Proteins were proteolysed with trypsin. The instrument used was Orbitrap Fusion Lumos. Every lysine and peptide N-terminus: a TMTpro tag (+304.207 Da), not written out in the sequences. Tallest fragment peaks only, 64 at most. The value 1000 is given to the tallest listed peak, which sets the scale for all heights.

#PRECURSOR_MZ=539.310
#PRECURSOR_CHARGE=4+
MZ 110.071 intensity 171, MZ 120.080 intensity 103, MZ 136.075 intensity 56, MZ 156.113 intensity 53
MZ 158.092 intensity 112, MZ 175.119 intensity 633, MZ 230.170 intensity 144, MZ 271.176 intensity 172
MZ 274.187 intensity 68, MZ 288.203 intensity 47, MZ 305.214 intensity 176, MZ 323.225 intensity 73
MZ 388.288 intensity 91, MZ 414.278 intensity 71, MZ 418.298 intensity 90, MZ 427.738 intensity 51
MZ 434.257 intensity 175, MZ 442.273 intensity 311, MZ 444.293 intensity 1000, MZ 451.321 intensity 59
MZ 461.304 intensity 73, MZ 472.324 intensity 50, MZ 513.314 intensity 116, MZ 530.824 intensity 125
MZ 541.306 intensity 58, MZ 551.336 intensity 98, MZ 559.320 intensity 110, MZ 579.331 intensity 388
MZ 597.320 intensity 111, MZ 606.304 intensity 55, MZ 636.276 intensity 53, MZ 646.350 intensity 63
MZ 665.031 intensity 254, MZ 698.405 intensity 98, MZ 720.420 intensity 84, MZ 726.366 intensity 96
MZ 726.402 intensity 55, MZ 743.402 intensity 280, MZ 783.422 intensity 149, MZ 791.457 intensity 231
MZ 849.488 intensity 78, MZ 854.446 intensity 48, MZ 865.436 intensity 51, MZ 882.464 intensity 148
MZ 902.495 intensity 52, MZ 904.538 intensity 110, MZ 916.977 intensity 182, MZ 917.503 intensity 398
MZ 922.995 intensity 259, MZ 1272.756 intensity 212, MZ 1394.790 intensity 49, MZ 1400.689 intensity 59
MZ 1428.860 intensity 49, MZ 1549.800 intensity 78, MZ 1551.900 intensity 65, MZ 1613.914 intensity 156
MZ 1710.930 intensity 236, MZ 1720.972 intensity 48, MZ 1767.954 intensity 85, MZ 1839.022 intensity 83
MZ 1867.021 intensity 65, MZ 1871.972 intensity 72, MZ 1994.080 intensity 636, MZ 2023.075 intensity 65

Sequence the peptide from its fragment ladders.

For precursor m/z 539.310 and charge 4+: neutral mass 2153.211 Da.

The y ladder begins at 19.018 (water plus a proton) and is read from the C-terminus:
y1 175.119: +156.101 = R
y2 288.203: +113.084 = L/I
y? 444.293: +156.090 = possibly R, or G + V
y? 559.320: +115.027 = perhaps D
y? 646.350: +87.030 = S
y? 743.402: +97.052 = P
y? 1272.756: +529.354 = possibly K(+304.21) + P
y? 1428.860: +156.104 = R
y? 1720.972: +292.112 = possibly E + Y
Last y ion to whole peptide (MH+): 433.25 = E with the terminal +304.21

b series (read from the N-terminus; start 1.007, a proton):
b1 434.257: +433.250 = E with the terminal +304.21
b2 597.320: +163.063 = Y
b3 726.366: +129.046 = E
b4 882.464: +156.098 = R
b? 1710.930: +828.466 = a stretch of undetermined residues
b? 1767.954: +57.024 = G
b? 1867.021: +99.067 = V
From the last b ion up to MH+ less water: 269.19 = possibly L/I + R

These singly charged ions give only part of the sequence: EYER[gap 529.354]PS[gap 115.027]GVLR. Leu and Ile weigh the same, so both are written L.

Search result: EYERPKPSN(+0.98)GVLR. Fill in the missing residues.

Gap 529.354 -> PK(+304.21) (529.355)
Gap 115.027 -> N(+0.98) (115.027)
The peptide's calculated mass is 2153.209 Da.

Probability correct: 0.99
Labelled peaks:
136.075	immonium Y
158.092	y1-NH3
175.119	y1
271.176	y2-NH3
288.203	y2
305.214	intact tag
434.257	b1
444.293	y4
559.320	y5
597.320	b2
646.350	y6
726.366	b3
743.402	y7
865.436	b4-NH3
882.464	b4
1272.756	y9
1394.790	b6-NH3
1428.860	y10
1710.930	b9
1720.972	y12
1767.954	b10
1839.022	a11
1867.021	b11